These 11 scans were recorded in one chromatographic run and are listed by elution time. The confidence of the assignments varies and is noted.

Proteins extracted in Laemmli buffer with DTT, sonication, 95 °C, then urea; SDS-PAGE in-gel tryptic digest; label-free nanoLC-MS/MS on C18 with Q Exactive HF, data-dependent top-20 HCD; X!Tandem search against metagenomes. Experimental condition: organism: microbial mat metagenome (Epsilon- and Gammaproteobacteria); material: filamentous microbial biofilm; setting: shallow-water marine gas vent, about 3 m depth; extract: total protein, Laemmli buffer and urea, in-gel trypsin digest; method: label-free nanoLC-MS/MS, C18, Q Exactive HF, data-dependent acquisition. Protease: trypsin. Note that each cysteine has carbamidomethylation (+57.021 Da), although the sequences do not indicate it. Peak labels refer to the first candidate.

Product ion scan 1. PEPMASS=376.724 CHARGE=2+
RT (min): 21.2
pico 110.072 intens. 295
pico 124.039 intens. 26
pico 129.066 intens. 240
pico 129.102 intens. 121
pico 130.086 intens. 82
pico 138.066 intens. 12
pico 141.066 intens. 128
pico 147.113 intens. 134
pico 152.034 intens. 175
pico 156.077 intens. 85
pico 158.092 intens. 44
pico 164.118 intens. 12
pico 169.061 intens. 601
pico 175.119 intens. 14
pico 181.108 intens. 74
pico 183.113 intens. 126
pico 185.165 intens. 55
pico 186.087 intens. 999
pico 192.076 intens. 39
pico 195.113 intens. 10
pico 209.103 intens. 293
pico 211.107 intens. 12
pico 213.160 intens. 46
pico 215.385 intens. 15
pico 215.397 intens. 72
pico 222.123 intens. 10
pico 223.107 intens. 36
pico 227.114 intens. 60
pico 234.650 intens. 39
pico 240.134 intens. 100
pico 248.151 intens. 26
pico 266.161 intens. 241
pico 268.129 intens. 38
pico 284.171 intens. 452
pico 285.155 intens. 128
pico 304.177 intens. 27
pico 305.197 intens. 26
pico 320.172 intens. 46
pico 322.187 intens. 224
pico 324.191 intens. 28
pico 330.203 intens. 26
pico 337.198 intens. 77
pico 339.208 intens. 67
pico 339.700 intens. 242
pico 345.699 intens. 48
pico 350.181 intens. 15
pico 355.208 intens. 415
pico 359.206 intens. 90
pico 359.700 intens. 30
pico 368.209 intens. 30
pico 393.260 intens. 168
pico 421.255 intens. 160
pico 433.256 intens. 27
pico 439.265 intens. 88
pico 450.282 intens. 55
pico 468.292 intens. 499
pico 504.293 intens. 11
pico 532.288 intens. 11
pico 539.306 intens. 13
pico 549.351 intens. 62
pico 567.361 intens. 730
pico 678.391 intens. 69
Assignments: 147.113 y1 +K; 284.171 y2 +H; 355.208 y3 +A; 468.292 y4 +L; 234.650 y4++; 567.361 y5 +V; 186.087 b2 +GQ; 285.155 b3 +V; 129.102 y1-H2O; 130.086 y1-NH3; 266.161 y2-H2O; 337.198 y3-H2O; 450.282 y4-H2O; 678.391 y6-NH3; 339.700 y6-NH3++; 169.061 b2-NH3; 268.129 b3-NH3; 158.092 a2; 368.209 prec-NH3++; 181.108 internal-AH-CO; 185.165 internal-VL-CO; 209.103 internal-AH; 213.160 internal-VL; 322.187 internal-LAH; 421.255 internal-VLAH; 110.072 imm. H
ID: GQVLAHK
Reliability: 80%
Could also be: none of these (20%)

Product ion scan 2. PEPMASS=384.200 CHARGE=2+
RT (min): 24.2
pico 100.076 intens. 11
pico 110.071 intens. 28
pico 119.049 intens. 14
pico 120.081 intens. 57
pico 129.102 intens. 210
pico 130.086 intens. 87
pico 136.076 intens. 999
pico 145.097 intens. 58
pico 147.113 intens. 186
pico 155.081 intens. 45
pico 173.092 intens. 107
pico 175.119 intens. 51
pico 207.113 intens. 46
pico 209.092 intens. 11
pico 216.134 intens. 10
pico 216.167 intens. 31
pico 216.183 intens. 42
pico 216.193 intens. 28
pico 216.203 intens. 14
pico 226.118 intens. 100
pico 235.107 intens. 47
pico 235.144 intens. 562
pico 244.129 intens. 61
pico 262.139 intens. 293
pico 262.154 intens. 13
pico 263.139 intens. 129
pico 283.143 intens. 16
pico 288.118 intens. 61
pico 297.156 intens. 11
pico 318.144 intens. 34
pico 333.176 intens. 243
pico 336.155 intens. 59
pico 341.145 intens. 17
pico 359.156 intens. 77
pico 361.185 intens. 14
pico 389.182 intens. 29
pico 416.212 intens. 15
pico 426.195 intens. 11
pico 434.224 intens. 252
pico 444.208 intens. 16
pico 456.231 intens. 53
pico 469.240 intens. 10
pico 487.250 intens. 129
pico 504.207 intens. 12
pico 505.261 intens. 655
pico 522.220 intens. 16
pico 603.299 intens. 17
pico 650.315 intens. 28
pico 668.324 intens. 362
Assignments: 147.113 y1 +K; 262.139 y2 +D; 333.176 y3 +A; 434.224 y4 +T; 505.261 y5 +A; 668.324 y6 +Y; 263.139 b2 +VY; 129.102 y1-H2O; 130.086 y1-NH3; 244.129 y2-H2O; 416.212 y4-H2O; 487.250 y5-H2O; 650.315 y6-H2O; 235.144 a2; 145.097 internal-AT-CO; 155.081 internal-AT-H2O; 173.092 internal-AT; 207.113 internal-YA-CO; 235.107 internal-YA; 288.118 internal-TAD; 318.144 internal-YAT-H2O; 336.155 internal-YAT; 359.156 internal-ATAD; 136.076 imm. Y
ID: VYATADK
Reliability: 95%
Theoretical neutral mass: 766.3861 Da
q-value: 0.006

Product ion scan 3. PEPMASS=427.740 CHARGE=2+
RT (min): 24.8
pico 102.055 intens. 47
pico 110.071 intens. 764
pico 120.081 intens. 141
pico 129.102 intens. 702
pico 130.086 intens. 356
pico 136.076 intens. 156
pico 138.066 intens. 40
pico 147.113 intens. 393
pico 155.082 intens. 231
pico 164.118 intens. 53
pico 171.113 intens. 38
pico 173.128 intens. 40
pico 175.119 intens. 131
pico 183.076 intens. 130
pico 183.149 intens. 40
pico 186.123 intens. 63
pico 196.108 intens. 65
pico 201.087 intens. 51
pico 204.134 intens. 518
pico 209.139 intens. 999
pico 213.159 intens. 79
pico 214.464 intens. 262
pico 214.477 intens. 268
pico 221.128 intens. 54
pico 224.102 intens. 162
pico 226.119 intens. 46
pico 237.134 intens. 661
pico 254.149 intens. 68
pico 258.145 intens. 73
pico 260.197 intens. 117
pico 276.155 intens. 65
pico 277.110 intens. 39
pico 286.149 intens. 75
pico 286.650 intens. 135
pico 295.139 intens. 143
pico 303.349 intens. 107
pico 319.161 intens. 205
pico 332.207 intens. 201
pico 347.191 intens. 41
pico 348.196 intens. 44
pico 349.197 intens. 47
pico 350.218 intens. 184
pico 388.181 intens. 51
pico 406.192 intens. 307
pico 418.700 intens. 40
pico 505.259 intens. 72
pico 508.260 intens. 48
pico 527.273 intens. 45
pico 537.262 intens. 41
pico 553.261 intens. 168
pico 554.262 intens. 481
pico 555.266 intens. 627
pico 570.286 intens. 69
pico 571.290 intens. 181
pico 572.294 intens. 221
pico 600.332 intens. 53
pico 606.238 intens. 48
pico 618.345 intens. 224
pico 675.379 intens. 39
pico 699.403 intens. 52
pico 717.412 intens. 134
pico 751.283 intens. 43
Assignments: -
ID: no reliable match

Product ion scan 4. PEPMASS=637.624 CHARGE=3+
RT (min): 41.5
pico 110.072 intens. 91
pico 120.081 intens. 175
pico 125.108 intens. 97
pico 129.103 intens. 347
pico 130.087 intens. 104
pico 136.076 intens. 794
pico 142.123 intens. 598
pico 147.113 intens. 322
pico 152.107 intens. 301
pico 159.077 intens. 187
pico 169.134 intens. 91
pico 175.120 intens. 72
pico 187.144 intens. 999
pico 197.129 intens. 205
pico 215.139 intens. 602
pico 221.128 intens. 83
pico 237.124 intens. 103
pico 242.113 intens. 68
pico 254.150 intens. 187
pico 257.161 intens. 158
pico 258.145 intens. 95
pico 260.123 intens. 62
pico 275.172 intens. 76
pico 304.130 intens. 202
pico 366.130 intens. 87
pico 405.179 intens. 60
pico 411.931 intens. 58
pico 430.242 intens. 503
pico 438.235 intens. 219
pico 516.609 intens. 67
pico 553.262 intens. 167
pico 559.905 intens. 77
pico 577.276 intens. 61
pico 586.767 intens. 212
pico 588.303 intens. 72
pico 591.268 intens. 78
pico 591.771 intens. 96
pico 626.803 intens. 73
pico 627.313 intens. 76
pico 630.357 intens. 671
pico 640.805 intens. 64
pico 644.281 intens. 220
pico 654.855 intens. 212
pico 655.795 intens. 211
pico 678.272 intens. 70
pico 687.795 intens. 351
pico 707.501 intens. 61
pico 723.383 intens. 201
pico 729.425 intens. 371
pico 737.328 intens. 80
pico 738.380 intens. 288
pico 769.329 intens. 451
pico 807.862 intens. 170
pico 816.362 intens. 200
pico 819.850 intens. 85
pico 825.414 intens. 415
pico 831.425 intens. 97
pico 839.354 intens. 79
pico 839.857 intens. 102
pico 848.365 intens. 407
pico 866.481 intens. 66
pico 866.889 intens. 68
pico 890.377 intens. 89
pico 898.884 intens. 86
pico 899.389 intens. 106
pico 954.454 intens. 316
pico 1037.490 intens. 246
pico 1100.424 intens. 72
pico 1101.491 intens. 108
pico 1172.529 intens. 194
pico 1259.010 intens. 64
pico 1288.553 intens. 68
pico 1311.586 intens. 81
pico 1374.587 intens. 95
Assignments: -
ID: unidentified

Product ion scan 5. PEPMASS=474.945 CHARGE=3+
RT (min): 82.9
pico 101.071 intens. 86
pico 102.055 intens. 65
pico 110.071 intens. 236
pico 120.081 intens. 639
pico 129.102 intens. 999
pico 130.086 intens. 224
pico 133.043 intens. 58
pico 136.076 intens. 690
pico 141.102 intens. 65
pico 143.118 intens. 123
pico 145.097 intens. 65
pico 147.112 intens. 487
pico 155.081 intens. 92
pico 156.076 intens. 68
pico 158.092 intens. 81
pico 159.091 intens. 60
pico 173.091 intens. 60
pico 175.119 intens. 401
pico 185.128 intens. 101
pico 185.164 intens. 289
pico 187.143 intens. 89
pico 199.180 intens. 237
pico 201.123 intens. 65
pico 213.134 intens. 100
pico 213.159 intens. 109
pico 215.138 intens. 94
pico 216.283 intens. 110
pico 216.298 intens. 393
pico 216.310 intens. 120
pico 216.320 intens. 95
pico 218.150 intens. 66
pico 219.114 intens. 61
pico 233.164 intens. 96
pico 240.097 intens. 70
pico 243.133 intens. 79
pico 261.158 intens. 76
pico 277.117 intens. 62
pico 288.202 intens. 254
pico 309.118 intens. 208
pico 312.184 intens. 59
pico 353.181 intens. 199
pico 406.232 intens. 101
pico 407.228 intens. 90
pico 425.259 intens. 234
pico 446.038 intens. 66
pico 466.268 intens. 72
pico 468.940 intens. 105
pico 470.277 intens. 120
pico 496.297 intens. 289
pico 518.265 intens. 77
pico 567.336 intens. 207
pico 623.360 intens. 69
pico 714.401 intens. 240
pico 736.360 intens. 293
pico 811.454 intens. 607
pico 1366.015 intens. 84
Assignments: -
ID: no peptide assigned

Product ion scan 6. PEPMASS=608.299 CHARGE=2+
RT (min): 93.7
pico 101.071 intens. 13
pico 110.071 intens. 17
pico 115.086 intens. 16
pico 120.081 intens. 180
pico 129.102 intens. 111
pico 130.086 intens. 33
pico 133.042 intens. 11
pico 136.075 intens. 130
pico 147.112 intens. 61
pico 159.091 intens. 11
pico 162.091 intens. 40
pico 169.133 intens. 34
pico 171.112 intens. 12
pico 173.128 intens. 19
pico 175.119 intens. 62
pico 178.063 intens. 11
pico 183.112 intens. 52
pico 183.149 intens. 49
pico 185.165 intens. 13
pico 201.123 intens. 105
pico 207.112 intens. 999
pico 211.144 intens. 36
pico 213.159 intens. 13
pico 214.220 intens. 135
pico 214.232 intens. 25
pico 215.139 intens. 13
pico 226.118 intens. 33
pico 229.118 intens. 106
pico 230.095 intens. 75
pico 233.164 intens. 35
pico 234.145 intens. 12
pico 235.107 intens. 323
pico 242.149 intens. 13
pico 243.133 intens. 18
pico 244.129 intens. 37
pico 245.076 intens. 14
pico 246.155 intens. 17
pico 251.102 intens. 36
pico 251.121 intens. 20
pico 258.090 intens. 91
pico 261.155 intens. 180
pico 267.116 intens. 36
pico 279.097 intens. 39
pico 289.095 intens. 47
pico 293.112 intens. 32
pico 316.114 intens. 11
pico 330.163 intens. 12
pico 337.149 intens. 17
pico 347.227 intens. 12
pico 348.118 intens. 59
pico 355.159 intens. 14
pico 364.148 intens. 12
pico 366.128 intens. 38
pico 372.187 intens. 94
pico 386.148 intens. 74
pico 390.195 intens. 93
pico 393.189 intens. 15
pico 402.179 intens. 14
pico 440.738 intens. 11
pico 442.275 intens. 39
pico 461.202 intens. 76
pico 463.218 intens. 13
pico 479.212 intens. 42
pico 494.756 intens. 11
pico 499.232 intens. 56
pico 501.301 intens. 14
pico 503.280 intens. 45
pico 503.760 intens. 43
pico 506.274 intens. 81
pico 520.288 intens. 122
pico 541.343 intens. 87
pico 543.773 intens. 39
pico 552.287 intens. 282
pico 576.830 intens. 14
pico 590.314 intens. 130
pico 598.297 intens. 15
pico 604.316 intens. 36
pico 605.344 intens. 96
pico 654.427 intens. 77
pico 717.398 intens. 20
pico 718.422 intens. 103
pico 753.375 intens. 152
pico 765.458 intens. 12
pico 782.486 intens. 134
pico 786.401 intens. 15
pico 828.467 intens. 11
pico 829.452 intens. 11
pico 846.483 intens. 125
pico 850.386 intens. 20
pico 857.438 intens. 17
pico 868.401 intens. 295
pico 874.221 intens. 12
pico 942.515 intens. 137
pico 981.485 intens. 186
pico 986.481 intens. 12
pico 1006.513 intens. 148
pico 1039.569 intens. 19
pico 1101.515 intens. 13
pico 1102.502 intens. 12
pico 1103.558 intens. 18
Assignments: -
ID: no reliable match
Seems to contain ions of: IPCQLVLM(+15.99)AR (2+, m/z 608.83): 175.119 y1; 211.144 b2; 246.155 y2; 393.189 y3; 499.232 b4; 506.274 y4; 605.344 y5; 846.483 y7; 1006.513 y8

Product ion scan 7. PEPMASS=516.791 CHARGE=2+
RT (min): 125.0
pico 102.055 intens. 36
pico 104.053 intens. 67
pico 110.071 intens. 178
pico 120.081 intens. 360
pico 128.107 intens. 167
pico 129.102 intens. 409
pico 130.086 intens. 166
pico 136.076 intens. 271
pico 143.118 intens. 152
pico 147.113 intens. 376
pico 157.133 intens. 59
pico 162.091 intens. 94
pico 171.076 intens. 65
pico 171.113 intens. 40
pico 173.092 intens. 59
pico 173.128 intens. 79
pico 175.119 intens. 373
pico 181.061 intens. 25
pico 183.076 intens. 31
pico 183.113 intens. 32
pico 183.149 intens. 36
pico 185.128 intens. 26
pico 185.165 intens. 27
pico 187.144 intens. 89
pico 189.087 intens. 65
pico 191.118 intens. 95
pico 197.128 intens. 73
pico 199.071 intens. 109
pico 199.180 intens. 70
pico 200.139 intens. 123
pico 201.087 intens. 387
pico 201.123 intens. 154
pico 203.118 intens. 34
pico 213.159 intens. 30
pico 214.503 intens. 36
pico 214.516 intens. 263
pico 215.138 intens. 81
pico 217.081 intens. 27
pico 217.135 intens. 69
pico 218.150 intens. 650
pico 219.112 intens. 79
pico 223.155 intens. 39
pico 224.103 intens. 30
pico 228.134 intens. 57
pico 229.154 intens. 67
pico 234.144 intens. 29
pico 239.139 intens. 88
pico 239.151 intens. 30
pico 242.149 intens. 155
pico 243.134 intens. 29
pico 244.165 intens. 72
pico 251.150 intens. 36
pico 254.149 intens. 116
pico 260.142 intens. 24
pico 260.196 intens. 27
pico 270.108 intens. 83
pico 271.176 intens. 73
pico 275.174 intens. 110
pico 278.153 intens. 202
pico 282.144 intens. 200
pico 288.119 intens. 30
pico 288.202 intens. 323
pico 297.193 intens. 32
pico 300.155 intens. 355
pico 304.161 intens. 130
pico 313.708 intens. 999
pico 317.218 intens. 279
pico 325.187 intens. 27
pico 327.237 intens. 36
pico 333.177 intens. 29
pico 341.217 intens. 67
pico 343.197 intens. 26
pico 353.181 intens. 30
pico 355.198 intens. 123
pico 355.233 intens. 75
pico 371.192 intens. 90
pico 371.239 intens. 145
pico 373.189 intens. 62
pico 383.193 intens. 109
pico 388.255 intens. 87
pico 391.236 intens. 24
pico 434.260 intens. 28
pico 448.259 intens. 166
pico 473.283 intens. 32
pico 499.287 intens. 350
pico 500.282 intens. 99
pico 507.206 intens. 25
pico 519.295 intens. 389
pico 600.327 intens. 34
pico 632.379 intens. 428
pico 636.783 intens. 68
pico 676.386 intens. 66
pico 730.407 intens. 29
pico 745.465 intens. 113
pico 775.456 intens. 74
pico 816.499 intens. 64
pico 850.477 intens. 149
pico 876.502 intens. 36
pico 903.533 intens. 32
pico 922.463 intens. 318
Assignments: 147.113 y1 +K; 278.153 y2 +M; 391.236 y3 +L; 448.259 y4 +G; 519.295 y5 +A; 632.379 y6 +L; 745.465 y7 +L; 816.499 y8 +A; 903.533 y9 +S; 217.081 b2 +ES; 288.119 b3 +A; 129.102 y1-H2O; 130.086 y1-NH3; 260.142 y2-H2O; 199.071 b2-H2O; 270.108 b3-H2O; 383.193 b4-H2O; 102.055 a1; 189.087 a2; 104.053 imm. M
ID: ESALLAGLMK
Reliability: 99%
Theoretical neutral mass: 1031.5685 Da
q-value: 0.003

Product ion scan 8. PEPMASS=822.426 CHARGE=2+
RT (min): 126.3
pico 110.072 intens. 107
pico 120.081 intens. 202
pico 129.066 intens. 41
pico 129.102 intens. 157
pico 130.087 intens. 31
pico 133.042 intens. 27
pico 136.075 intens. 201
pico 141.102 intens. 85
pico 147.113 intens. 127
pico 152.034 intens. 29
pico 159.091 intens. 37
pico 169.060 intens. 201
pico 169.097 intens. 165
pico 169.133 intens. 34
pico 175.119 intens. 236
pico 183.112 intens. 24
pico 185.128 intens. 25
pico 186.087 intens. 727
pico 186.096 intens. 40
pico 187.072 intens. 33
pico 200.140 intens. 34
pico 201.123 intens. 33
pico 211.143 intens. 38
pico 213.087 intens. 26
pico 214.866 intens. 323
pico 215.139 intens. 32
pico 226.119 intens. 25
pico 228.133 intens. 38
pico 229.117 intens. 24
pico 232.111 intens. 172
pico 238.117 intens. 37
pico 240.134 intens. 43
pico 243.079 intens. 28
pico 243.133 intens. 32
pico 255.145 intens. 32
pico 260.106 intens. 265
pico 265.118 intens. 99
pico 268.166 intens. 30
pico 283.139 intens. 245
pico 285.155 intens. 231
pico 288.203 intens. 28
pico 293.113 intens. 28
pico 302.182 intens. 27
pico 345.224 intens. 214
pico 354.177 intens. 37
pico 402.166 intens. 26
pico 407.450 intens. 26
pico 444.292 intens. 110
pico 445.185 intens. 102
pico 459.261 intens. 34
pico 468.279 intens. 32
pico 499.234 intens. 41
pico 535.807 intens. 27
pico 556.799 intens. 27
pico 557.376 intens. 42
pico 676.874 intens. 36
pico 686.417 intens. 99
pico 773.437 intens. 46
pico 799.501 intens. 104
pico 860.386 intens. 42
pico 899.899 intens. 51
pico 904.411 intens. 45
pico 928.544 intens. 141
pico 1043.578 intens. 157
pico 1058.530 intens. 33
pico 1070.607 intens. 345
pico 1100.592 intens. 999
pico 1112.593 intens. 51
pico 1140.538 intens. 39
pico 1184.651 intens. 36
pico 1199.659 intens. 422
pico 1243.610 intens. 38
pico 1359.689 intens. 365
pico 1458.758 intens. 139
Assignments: -
ID: not identified

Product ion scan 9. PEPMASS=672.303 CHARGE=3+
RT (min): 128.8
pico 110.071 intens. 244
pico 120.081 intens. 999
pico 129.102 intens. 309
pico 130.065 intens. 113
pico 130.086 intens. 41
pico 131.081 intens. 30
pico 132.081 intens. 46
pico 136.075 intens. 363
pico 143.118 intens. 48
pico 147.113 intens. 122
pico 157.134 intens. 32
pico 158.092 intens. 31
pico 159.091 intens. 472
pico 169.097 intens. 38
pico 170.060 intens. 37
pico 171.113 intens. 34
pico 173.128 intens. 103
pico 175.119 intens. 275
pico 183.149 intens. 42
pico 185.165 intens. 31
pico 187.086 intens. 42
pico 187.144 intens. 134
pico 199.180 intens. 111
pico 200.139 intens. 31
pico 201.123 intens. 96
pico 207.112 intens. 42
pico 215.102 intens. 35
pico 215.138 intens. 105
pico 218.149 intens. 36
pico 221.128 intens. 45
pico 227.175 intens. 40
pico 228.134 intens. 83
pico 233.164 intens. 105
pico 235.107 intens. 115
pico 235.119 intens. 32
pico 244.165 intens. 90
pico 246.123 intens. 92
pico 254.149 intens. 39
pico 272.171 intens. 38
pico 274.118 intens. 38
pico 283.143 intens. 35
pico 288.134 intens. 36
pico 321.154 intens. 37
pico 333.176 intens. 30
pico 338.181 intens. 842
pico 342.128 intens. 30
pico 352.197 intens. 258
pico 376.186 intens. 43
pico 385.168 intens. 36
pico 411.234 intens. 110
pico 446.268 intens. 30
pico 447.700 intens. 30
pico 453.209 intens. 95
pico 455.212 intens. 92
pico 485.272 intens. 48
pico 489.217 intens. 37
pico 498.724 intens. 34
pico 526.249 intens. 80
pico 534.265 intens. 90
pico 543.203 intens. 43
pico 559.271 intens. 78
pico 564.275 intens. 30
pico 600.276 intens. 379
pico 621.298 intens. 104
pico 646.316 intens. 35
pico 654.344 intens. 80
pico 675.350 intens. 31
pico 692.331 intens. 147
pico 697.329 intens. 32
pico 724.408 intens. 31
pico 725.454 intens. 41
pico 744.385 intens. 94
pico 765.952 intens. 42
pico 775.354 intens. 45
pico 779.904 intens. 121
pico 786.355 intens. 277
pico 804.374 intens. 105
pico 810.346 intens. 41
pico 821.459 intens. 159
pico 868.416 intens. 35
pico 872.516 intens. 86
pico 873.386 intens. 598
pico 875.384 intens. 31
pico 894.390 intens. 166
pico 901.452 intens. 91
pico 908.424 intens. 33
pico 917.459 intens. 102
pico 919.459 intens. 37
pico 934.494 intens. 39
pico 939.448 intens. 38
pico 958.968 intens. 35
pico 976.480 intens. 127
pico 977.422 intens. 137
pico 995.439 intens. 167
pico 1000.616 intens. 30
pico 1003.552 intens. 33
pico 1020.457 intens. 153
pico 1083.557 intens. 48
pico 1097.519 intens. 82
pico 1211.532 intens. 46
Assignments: -
ID: not identified

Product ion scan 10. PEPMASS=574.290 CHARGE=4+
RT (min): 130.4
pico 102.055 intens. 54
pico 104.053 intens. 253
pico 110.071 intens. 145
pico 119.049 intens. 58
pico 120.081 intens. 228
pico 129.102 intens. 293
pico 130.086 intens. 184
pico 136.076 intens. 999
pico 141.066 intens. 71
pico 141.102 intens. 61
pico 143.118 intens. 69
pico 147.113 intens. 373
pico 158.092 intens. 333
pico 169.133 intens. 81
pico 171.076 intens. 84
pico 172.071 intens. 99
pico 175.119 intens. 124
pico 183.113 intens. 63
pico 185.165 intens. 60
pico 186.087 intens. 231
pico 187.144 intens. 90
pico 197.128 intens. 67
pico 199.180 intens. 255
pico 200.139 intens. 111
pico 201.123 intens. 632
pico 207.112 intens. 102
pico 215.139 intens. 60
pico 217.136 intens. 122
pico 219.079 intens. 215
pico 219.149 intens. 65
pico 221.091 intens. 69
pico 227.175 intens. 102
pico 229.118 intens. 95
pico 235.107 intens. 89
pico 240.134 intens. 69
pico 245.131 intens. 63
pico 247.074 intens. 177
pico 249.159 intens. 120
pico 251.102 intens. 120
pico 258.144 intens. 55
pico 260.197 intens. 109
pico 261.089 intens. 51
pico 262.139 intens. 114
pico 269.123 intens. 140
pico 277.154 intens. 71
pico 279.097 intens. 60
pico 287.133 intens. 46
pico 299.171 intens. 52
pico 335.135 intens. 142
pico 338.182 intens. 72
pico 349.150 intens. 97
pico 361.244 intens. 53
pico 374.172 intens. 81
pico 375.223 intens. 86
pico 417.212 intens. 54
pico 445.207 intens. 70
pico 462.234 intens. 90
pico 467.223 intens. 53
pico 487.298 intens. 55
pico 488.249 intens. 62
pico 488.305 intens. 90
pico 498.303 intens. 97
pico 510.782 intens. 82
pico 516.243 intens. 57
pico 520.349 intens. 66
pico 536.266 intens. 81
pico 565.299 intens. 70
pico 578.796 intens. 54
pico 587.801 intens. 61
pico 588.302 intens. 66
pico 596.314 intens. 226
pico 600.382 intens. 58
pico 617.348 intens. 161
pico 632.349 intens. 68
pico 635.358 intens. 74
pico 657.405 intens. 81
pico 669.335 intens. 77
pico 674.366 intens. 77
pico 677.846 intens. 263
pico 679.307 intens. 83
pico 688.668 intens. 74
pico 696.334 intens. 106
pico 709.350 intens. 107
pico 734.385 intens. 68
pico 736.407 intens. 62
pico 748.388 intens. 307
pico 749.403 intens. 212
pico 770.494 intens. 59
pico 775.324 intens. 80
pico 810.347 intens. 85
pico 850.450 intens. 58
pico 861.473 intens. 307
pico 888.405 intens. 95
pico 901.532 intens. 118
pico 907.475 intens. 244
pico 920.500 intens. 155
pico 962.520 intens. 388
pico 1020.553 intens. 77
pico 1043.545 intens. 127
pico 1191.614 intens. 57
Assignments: 147.113 y1 +K; 260.197 y2 +I; 361.244 y3 +T; 498.303 y4 +H; 635.358 y5 +H; 736.407 y6 +T; 850.450 y7 +N; 907.475 y8 +G; 1020.553 y9 +L; 510.782 y9++; 235.107 b2 +YA; 349.150 b3 +N; 129.102 y1-H2O; 130.086 y1-NH3; 617.348 y5-H2O; 417.212 y7-NH3++; 207.112 a2; 299.171 internal-ANL; 462.234 internal-LYAN; 104.053 imm. M; 110.071 imm. H; 136.076 imm. Y
ID: YANVYAMLYANLGNTHHTIK
Reliability: 99%
Theoretical neutral mass: 2293.1314 Da
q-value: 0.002

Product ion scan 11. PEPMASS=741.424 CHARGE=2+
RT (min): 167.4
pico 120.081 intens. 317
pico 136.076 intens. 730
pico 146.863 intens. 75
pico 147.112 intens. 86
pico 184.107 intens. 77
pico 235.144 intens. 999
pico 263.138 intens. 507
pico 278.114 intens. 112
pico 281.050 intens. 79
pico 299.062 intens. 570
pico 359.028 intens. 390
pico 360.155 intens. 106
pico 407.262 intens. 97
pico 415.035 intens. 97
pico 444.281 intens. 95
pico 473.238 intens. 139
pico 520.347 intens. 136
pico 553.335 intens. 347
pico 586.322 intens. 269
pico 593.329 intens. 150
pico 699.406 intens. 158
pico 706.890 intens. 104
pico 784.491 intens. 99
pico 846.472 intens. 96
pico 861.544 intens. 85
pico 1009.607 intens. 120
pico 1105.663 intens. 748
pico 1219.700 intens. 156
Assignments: 147.112 y1 +K; 407.262 y3 +FI; 520.347 y4 +L; 861.544 y7 +DIL; 1105.663 y9 +PF; 553.335 y9++; 1219.700 y10 +N; 263.138 b2 +VY; 360.155 b3-NH3; 235.144 a2; 278.114 internal-YN; 473.238 internal-PFDI; 586.322 internal-PFDIL; 699.406 internal-PFDILL; 120.081 imm. F; 136.076 imm. Y
ID: VYNPFDILLFIK
Reliability: 95%
Theoretical neutral mass: 1480.8330 Da
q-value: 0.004